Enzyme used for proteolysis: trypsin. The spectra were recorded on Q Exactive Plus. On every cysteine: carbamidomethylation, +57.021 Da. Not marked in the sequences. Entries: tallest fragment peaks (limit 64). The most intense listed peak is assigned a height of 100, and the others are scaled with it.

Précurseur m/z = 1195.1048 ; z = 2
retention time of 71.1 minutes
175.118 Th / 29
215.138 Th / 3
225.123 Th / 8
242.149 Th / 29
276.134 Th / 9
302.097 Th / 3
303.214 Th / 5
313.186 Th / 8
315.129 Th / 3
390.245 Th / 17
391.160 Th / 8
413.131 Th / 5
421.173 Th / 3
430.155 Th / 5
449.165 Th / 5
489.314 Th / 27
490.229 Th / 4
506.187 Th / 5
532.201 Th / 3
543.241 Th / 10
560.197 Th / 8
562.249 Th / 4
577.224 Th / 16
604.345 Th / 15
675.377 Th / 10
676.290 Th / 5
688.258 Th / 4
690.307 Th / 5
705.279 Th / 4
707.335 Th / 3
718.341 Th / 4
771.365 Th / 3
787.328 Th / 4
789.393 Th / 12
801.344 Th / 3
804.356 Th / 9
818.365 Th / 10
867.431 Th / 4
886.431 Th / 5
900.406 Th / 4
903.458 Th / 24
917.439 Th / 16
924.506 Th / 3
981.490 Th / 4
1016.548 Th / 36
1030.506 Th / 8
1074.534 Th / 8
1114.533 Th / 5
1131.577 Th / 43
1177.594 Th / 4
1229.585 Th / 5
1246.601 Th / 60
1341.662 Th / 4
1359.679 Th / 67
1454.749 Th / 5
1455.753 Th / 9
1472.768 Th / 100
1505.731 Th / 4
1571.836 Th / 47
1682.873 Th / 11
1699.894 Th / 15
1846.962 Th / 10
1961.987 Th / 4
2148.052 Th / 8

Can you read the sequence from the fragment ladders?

The precursor ion at m/z 1195.1048 carries charge 2+, so its neutral mass is 2388.195 Da.

In the y series, reading runs from the C-terminus and begins at water plus a proton (19.018):
y1 175.118: +156.100 = R
y2 303.214: +128.096 = K
y3 390.245: +87.031 = S
y4 489.314: +99.069 = V
y5 604.345: +115.031 = D
y6 675.377: +71.032 = A
y8 903.458: +228.081 = possibly M + P, or N + N
y9 1016.548: +113.090 = L/I
y10 1131.577: +115.029 = D
y11 1246.601: +115.024 = D
y12 1359.679: +113.078 = L/I
y13 1472.768: +113.089 = L/I
y14 1571.836: +99.068 = V
y15 1699.894: +128.058 = Q
y16 1846.962: +147.068 = F
y17 1961.987: +115.025 = D
y? 2148.052: +186.065 = possibly W, or A + D, or E + G
Gap between the last y ion and the whole peptide (MH+): 241.15 = possibly L/I + Q

b ions in order from the N-terminus, measured from a proton (1.007):
b2 242.149: +241.142 = possibly L/I + Q
b3 313.186: +71.037 = A
b5 543.241: +230.055 = a mass that would fit D + D
b6 690.307: +147.066 = F
b7 818.365: +128.058 = Q
b8 917.439: +99.074 = V

Joining the ladders at b 313.186 and y 1961.987: 115.04 = D

Combined: <241.142>ADDFQVLLDDL<228.081>ADVSKR. These steps give only the mass of each gap. L is written for L/I.

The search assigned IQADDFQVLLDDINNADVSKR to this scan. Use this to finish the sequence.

241.142 Da is IQ, whose residues add up to 241.143.
228.081 Da is NN, whose residues add up to 228.086.
Calculated mass 2388.192 Da; observed 2388.195 Da.

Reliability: very high
What each peak is: y1 = 175.118, b2-NH3 = 225.123, b2 = 242.149, FQ internal = 276.134, ADD internal = 302.097, y2 = 303.214, b3 = 313.186, QAD internal = 315.129, y3 = 390.245, DFQ internal = 391.160, QADD internal = 430.155, ADDF internal = 449.165, y4 = 489.314, DFQV internal = 490.229, DDFQ internal = 506.187, b5 = 543.241, y5 = 604.345, y6 = 675.377, b6 = 690.307, b7-NH3 = 801.344, b7 = 818.365, y8-NH3 = 886.431, b8-NH3 = 900.406, y8 = 903.458, b8 = 917.439, y17^2 = 981.490, y9 = 1016.548, y19^2 = 1074.534, y10 = 1131.577, y11 = 1246.601, y12-H2O = 1341.662, y12 = 1359.679, y13-H2O = 1454.749, y13-NH3 = 1455.753, y13 = 1472.768, y14 = 1571.836, y15-NH3 = 1682.873, y15 = 1699.894, y16 = 1846.962, y17 = 1961.987, y19 = 2148.052